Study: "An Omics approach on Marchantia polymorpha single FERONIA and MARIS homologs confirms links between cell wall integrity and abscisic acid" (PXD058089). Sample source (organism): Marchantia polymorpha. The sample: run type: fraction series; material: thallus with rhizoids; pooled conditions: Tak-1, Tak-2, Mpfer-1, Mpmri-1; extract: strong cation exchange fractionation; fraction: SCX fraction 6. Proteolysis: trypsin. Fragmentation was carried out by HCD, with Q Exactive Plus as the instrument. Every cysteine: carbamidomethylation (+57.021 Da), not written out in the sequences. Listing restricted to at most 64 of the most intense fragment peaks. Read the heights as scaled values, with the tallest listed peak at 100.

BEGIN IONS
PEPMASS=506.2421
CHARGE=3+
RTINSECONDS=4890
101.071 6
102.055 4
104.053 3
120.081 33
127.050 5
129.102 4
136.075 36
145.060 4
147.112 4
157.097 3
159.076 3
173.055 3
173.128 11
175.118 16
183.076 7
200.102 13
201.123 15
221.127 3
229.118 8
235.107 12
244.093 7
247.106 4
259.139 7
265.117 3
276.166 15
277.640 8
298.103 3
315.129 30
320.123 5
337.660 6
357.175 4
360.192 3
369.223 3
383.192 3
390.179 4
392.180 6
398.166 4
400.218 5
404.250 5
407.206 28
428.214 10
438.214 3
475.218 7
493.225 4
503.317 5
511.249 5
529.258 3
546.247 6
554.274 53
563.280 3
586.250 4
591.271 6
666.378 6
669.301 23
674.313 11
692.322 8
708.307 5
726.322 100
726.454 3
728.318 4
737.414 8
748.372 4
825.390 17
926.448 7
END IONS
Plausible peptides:
- AQDLYTVGDFMTR (confidence 0.99)
Modified residues: none | Precursor error: +1.1 ppm | Explained intensity: 82% | Bond coverage: 11 of 12 | Precursor neutral mass: 1515.704 Da | Residues whose order the peaks leave open: A1-Q2
Peak identities:
  175.118 y1 +R
  276.166 y2 +T
  407.206 y3 +M
  554.274 y4 +F
  277.640 y4++
  669.301 y5 +D
  726.322 y6 +G
  825.390 y7 +V
  200.102 b2 +AQ
  315.129 b3 +D
  428.214 b4 +L
  591.271 b5 +Y
  692.322 b6 +T
  259.139 y2-NH3
  390.179 y3-NH3
  708.307 y6-H2O
  183.076 b2-NH3
  298.103 b3-NH3
  674.313 b6-H2O
  400.218 a4
  563.280 a5
  129.102 int(VG-CO)
  145.060 int(GD-CO)
  157.097 int(VG)
  173.055 int(GD)
  173.128 int(TV-CO)
  201.123 int(TV)
  229.118 int(DL)
  244.093 int(QD)
  247.106 int(YT-H2O)
  265.117 int(YT)
  320.123 int(GDF)
  357.175 int(QDL)
  392.180 int(DLY)
  493.225 int(DLYT)
  101.071 immonium Q
  104.053 immonium M
  120.081 immonium F
  136.075 immonium Y